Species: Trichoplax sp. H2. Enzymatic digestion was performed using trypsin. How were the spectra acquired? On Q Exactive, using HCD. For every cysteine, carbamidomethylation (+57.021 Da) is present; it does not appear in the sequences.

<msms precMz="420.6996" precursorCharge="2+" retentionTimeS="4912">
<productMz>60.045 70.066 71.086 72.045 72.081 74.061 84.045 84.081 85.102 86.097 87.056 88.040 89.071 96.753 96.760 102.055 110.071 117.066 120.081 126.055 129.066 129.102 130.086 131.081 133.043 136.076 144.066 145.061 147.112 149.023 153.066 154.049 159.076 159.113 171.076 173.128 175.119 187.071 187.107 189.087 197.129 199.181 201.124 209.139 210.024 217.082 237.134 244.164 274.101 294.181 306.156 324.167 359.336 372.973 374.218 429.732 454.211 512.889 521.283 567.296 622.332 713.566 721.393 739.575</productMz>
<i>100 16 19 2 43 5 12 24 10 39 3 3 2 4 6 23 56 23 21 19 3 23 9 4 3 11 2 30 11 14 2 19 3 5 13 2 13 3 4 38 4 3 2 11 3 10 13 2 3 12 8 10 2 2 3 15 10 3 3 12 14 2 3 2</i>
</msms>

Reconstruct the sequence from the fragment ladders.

A neutral mass of 839.385 Da follows from the precursor at m/z 420.6996 with charge 2+.

Take water plus a proton (19.018) as the start and read the y series from the C-terminus:
y1 147.112: +128.094 = K
y2 294.181: +147.069 = F
y3 454.211: +160.030 = C(+57.02)
y4 567.296: +113.085 = L/I
Mass difference, last y ion to MH+: 273.10 = maybe C(+57.02) + L/I, or S + W; order not shown

b ladder, read from the N-terminal end, beginning with a proton (1.007):
b2 145.061: +144.054 = maybe G + S; order not shown
b3 274.101: +129.040 = E

From these steps alone: <144.054>ELCFK. Mass does not tell L from I, so L stands for either.

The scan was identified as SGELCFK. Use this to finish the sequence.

Gap 144.054 -> SG (144.053)
Peptide mass: 839.385 Da (calculated).

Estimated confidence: 98%
Identified fragments: a1 60.045 | imm. E-H2O 84.045 | imm. K-NH3 84.081 | imm. L/I 86.097 | imm. E 102.055 | a2 117.066 | imm. F 120.081 | y1-H2O 129.102 | y1-NH3 130.086 | imm. C(cam) 133.043 | b2 145.061 | y1 147.112 | b3 274.101 | y2 294.181 | y3 454.211 | y4 567.296